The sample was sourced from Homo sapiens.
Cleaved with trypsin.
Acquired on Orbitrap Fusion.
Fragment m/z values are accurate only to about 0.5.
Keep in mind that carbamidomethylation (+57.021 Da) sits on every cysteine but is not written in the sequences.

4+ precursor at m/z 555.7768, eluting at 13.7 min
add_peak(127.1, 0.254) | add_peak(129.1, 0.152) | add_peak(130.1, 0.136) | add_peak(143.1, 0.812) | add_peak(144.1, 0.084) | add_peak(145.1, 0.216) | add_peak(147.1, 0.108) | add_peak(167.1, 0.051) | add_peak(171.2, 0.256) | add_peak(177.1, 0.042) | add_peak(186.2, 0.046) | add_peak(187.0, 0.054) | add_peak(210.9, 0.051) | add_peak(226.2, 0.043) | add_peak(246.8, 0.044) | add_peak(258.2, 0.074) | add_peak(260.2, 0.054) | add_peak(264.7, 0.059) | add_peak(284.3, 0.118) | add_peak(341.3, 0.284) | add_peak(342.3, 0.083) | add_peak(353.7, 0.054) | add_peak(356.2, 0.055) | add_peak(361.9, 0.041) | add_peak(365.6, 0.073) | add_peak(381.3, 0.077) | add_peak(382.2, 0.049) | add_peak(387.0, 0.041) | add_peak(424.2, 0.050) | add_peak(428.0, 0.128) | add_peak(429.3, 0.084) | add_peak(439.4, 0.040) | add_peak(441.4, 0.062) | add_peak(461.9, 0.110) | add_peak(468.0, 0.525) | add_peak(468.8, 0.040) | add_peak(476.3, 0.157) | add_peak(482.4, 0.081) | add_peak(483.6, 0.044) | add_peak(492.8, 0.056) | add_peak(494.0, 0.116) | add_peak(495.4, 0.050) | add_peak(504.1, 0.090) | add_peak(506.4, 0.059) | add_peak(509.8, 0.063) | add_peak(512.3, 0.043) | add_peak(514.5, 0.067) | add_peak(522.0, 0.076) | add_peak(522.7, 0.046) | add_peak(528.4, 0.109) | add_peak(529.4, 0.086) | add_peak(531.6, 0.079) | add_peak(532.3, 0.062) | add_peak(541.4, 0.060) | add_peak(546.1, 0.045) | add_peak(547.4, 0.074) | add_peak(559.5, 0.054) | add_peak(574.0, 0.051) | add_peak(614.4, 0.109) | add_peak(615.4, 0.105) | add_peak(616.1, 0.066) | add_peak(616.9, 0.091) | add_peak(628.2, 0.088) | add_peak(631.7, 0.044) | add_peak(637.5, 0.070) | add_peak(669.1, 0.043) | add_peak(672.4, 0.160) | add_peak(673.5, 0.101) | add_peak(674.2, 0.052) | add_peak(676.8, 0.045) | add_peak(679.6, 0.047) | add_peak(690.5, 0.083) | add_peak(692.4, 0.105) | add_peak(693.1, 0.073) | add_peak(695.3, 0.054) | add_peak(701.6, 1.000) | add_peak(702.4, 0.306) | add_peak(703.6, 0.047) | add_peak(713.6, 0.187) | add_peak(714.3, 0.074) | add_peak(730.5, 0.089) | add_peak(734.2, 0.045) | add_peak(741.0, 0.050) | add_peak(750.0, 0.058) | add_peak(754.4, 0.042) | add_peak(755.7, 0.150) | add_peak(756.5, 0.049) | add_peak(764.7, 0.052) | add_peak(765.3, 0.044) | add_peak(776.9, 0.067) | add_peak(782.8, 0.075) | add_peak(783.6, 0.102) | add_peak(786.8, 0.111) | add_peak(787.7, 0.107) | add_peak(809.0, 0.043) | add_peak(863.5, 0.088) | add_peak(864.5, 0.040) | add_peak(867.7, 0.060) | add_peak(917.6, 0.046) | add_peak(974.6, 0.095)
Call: GLGGGLLNLNDASSSGPTDLSM(ox)K
Match confidence: 0.90
Calculated monoisotopic mass: 2219.0740 Da
Precursor mass error: +1.9 ppm
Matched intensity: 18%
Bonds covered: 4 of 22
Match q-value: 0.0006
Species: Homo sapiens
Observed mass: 2219.078 Da
Order not shown by the fragments: G1-L2, G3-L9, N10-L20, S21-M22
Interpreted peaks:
| m/z | ion |
|---|---|
| 129.1 | y(1)-H2O |
| 143.1 | a(2) |
| 147.1 | y(1) |
| 171.2 | b(2) |
| 381.3 | y(3) |
| 476.3 | y(4)-H2O or y(9)^2 |
| 692.4 | y(6)-H2O |
| 713.6 | y(14)^2 |